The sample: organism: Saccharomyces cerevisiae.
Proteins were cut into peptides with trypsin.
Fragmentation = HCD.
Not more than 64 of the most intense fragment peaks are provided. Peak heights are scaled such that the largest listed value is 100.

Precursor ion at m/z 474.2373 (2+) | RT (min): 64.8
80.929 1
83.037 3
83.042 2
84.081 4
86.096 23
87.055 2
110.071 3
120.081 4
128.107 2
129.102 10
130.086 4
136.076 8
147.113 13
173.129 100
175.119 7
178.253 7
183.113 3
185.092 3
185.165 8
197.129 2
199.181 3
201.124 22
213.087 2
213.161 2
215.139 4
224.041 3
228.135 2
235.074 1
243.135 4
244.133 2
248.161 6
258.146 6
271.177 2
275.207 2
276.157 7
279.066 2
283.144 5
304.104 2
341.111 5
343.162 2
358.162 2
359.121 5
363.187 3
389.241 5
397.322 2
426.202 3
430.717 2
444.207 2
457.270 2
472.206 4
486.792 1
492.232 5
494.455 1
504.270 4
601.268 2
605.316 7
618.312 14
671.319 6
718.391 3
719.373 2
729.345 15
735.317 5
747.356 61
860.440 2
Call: SLENDLEK
ID confidence: 99%
Modifications: none; Chemical formula: C39H66N10O17; Theoretical neutral mass: 946.4607 Da; Mass error: -0.7 ppm; Backbone bonds with an ion: 7 of 7; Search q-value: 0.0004; Order not shown by the fragments: none
Peak identities:
80.929 1 ?
83.037 3 ?
83.042 2 ?
84.081 4 K-NH3 immonium
86.096 23 L/I immonium
87.055 2 N immonium
110.071 3 ?
120.081 4 ?
128.107 2 ?
129.102 10 y1-H2O
130.086 4 y1-NH3
136.076 8 ?
147.113 13 y1
173.129 100 a2
175.119 7 ?
178.253 7 ?
183.113 3 b2-H2O
185.092 3 ?
185.165 8 ?
197.129 2 ?
199.181 3 ?
201.124 22 b2
213.087 2 ?
213.161 2 ?
215.139 4 int LE-CO
224.041 3 ?
228.135 2 ?
235.074 1 ?
243.135 4 int LE
244.133 2 ?
248.161 6 ?
258.146 6 y2-H2O
271.177 2 ?
275.207 2 ?
276.157 7 y2
279.066 2 ?
283.144 5 ?
304.104 2 ?
341.111 5 int END-H2O
343.162 2 int NDL
358.162 2 int DLE
359.121 5 int END
363.187 3 ?
389.241 5 y3
397.322 2 ?
426.202 3 b4-H2O
430.717 2 ?
444.207 2 b4
457.270 2 ?
472.206 4 int LEND
486.792 1 ?
492.232 5 ?
494.455 1 ?
504.270 4 y4
601.268 2 ?
605.316 7 ?
618.312 14 y5
671.319 6 ?
718.391 3 ?
719.373 2 ?
729.345 15 y6-H2O
735.317 5 ?
747.356 61 y6
860.440 2 y7